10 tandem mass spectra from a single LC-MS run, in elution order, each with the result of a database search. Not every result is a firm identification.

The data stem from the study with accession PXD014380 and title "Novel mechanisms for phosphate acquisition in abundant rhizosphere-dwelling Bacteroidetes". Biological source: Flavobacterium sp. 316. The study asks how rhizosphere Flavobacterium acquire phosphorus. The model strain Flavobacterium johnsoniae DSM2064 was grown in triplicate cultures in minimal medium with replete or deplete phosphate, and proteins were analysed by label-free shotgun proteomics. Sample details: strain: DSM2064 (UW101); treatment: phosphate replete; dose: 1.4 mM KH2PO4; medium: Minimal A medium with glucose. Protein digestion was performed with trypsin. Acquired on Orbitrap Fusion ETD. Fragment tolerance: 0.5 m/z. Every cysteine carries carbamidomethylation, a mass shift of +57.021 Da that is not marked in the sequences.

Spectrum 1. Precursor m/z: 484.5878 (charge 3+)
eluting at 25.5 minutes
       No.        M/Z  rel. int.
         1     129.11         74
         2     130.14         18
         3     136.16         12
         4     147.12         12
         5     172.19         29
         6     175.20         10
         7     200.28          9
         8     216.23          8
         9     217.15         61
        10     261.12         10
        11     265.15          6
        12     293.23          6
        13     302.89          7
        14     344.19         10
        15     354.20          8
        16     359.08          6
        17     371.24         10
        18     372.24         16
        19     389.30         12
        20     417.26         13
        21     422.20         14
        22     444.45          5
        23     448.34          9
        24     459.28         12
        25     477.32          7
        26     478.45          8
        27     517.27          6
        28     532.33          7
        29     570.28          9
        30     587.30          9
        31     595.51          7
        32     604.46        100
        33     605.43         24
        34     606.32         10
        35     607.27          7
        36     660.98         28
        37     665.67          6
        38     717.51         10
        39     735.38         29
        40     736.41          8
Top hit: unassigned

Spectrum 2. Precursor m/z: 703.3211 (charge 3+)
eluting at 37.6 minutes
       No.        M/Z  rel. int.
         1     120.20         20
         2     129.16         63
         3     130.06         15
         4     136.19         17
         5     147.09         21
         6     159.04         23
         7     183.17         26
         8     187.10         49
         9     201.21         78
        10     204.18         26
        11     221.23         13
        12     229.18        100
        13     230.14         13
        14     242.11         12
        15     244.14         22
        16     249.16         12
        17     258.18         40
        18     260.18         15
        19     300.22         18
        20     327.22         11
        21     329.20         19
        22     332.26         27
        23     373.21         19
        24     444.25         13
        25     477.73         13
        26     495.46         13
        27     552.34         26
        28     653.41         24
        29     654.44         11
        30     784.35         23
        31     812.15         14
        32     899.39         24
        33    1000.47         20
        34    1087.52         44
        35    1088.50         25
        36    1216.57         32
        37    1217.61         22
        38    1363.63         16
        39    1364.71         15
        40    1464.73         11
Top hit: unidentified

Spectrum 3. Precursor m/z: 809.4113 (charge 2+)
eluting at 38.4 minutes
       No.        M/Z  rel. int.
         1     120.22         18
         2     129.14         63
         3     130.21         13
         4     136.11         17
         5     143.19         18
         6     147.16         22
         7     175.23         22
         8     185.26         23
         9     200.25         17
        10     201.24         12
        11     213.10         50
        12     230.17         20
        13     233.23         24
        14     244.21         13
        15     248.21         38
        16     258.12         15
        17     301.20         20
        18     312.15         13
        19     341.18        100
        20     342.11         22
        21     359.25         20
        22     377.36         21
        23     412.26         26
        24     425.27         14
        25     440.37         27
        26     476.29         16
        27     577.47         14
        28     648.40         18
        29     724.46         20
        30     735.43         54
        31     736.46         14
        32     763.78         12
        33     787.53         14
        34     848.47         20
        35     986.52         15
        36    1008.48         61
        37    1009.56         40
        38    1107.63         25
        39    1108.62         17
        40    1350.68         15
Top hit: none found

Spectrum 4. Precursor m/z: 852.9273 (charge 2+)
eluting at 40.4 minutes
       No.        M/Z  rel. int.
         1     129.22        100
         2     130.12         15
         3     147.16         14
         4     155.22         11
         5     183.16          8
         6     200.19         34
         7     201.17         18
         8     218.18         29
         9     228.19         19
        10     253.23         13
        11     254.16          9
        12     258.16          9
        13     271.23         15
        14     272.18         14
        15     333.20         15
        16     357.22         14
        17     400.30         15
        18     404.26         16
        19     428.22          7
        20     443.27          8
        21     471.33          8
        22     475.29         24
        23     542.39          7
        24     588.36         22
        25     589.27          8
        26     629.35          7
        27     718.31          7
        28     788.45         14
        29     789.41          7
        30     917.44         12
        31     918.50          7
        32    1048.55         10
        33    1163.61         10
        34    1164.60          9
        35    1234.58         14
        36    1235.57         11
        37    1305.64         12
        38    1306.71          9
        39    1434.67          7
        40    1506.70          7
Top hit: AKAEAADMQ[Deamidated]SILAADAK
ID confidence: fair, 80%
Marked peaks:
m/z 147.16: y1
m/z 218.18: y2
m/z 333.20: y3
m/z 404.26: y4
m/z 475.29: y5
m/z 588.36: y6
m/z 1048.55: y10
m/z 1163.61: y11
m/z 1234.58: y12
m/z 1305.64: y13
m/z 1434.67: y14
m/z 718.31: y14^2
m/z 200.19: b2
m/z 271.23: b3
m/z 400.30: b4
m/z 471.33: b5
m/z 542.39: b6
m/z 129.22: y1-H2O
m/z 183.16: b2-NH3
m/z 253.23: b3-H2O
m/z 443.27: a5
m/z 629.35: a7
m/z 788.45: y8 or b8
m/z 917.44: b9 or y9
m/z 589.27: y6+i
m/z 1164.60: y11+i
m/z 1235.57: y12+i
m/z 1306.71: y13+i

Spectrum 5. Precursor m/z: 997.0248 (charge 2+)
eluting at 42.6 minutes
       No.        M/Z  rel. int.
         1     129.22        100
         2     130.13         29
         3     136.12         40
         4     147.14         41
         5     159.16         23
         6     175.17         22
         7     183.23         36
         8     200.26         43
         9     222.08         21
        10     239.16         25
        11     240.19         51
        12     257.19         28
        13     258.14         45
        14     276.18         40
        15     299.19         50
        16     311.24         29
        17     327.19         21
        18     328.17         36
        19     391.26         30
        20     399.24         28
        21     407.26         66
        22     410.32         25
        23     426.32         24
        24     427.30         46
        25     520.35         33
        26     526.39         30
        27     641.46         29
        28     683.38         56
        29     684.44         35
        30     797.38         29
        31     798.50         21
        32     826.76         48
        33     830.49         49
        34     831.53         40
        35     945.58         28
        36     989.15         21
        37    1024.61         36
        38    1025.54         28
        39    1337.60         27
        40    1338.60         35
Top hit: no reliable match

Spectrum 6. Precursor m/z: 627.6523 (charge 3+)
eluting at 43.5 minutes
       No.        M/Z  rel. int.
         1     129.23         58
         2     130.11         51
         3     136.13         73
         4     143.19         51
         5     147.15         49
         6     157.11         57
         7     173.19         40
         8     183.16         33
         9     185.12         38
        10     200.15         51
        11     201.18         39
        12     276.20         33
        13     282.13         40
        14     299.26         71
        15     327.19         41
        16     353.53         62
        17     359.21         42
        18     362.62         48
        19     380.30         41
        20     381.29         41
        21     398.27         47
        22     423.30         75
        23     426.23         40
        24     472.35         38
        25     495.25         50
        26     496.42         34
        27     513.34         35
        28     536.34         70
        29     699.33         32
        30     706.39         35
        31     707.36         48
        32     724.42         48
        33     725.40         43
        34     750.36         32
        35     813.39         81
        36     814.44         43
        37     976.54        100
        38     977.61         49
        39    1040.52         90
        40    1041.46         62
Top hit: unknown

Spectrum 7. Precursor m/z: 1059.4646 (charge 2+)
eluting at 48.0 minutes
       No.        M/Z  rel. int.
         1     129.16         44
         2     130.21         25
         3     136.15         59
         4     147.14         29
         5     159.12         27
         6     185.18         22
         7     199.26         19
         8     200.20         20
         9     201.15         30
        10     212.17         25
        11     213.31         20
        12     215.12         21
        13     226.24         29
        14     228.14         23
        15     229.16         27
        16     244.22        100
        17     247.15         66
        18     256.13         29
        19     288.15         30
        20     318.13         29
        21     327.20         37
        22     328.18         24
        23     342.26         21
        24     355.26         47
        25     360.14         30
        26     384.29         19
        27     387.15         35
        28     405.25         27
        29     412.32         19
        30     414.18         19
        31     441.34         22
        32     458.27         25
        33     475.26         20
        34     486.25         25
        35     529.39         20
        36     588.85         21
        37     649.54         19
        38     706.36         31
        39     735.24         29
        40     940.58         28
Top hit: MDASAEQ[Deamidated]TDVESFGYLEPK
ID confidence: good, 90%
PTMs: deamidation on Q7
Explained intensity: 51%
Bond coverage: 8 of 18
Marked peaks:
m/z 147.14: y1
m/z 244.22: y2
m/z 486.25: y4
m/z 706.36: y6
m/z 940.58: y8
m/z 247.15: b2
m/z 318.13: b3
m/z 405.25: b4
m/z 129.16: y1-H2O
m/z 226.24: y2-H2O
m/z 355.26: y3-H2O
m/z 229.16: b2-H2O
m/z 387.15: b4-H2O
m/z 458.27: b5-H2O
m/z 136.15: Y immonium

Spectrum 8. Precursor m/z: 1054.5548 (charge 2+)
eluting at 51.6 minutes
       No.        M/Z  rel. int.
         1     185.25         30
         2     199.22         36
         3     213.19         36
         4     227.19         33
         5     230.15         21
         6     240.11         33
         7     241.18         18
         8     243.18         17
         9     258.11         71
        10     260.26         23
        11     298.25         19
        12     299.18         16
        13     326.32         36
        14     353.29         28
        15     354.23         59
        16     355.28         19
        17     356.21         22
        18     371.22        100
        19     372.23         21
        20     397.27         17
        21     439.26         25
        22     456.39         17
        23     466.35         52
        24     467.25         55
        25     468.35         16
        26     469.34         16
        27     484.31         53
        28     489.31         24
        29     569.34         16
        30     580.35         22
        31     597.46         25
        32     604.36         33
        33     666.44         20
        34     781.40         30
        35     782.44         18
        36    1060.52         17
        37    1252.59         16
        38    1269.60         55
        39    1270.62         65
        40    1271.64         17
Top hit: QEILLLEPIGGGFHN[Deamidated]GGDLK
ID confidence: fair, 80%
Marked peaks:
m/z 260.26: y2
m/z 489.31: y5
m/z 604.36: y6
m/z 1269.60: y13
m/z 258.11: b2
m/z 371.22: b3
m/z 484.31: b4
m/z 597.46: b5
m/z 243.18: y2-NH3
m/z 1252.59: y13-NH3
m/z 240.11: b2-H2O
m/z 353.29: b3-H2O
m/z 354.23: b3-NH3
m/z 466.35: b4-H2O
m/z 467.25: b4-NH3
m/z 580.35: b5-NH3
m/z 230.15: a2
m/z 456.39: a4
m/z 569.34: a5
m/z 355.28: b3-NH3+i
m/z 372.23: b3+i
m/z 468.35: b4-NH3+i

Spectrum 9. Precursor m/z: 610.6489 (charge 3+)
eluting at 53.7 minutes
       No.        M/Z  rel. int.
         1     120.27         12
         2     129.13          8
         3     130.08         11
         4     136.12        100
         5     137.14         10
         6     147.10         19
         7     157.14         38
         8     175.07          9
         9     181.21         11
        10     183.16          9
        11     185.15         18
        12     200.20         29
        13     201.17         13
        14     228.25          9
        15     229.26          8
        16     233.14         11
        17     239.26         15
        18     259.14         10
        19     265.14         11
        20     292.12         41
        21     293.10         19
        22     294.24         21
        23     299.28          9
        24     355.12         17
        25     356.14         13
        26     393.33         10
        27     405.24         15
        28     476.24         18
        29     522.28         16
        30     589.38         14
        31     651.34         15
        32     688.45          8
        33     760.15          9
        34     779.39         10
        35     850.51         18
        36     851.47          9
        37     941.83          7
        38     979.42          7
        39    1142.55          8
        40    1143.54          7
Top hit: unidentified

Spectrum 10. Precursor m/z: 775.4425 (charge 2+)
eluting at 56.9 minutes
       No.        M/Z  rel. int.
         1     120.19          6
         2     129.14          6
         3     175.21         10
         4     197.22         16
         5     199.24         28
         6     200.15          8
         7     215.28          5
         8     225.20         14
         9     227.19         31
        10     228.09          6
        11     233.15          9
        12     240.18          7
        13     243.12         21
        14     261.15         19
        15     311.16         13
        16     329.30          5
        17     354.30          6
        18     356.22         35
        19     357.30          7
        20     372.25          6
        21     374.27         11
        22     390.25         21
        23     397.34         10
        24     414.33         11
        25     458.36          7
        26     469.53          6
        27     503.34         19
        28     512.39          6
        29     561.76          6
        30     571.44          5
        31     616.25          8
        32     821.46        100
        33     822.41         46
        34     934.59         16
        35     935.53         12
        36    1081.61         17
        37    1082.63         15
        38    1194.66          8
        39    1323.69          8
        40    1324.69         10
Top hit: no reliable match